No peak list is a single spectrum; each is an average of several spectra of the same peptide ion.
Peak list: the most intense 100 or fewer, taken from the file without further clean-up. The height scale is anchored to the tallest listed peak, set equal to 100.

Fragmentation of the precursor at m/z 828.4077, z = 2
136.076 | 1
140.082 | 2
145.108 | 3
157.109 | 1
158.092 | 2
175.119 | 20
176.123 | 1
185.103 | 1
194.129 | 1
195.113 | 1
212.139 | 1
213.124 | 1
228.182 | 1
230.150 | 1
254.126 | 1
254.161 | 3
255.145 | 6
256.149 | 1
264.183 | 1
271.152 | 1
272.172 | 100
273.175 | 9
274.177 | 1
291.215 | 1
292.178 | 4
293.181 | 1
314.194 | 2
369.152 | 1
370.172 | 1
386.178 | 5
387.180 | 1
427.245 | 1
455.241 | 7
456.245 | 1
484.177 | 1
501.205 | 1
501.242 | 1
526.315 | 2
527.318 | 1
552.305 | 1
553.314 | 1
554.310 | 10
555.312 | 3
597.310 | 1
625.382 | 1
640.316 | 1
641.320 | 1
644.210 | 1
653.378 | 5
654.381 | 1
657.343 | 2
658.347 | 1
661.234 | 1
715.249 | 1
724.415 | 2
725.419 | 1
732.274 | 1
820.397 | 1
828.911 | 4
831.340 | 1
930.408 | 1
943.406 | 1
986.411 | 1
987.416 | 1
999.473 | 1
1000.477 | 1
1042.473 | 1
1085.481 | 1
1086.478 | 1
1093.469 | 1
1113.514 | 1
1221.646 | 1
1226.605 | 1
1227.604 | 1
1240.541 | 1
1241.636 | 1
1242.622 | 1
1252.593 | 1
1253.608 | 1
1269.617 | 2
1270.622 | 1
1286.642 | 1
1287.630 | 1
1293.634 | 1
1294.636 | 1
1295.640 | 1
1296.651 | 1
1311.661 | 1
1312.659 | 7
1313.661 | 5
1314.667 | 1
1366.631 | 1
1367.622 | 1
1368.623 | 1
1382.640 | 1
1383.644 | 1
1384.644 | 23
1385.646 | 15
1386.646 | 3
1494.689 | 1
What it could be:
1. [+144.1021]-FYVVAC[+57.0215]DNRDPR: firm, 99%
Molecular formula: C69[13C]3H110N21[15N]O21S
Calculated mass: 1654.8008 Da
Residues whose order the peaks leave open: C6-D7
Fragment matches: 136.08 = Imm-Y; 145.11 = intact tag; 157.11 = y1-H2O; 158.09 = y1-NH3; 175.12 = y1; 176.12 = y1 iso1; 254.16 = y2-H2O; 255.15 = y2-NH3; 256.15 = y2-NH3 iso1; 264.18 = a1; 271.15 = internal NR; 272.17 = y2; 273.18 = y2 iso1; 274.18 = y2 iso2; 292.18 = b1; 293.18 = b1 iso1; 370.17 = y3-NH3; 386.18 = internal DNR; 387.18 = internal DNR iso1; 427.25 = a2; 455.24 = b2; 456.25 = b2 iso1; 501.21 = internal DNRD; 526.32 = a3; 527.32 = a3 iso1; 554.31 = b3; 555.31 = b3 iso1; 625.38 = a4; 640.32 = y5-NH3; 641.32 = y5-NH3 iso1; 653.38 = b4; 654.38 = b4 iso1; 657.34 = y5; 658.35 = y5 iso1; 724.42 = b5; 725.42 = b5 iso1; 986.41 = y8-NH3; 987.42 = y8-NH3 iso1; 999.47 = b7; 1000.48 = b7 iso1; 1085.48 = y9-NH3; 1086.48 = y9-NH3 iso1; 1113.51 = b8; 1241.64 = a9; 1242.62 = a9 iso1; 1252.59 = b9-NH3; 1253.61 = b9-NH3 iso1; 1269.62 = b9; 1270.62 = b9 iso1; 1366.63 = b10-H2O; 1367.62 = b10-NH3; 1368.62 = b10-NH3 iso1; 1384.64 = b10; 1385.65 = b10 iso1; 1386.65 = b10 iso2

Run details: This sample is of Plasmodium falciparum origin. Fragmentation technique: HCD.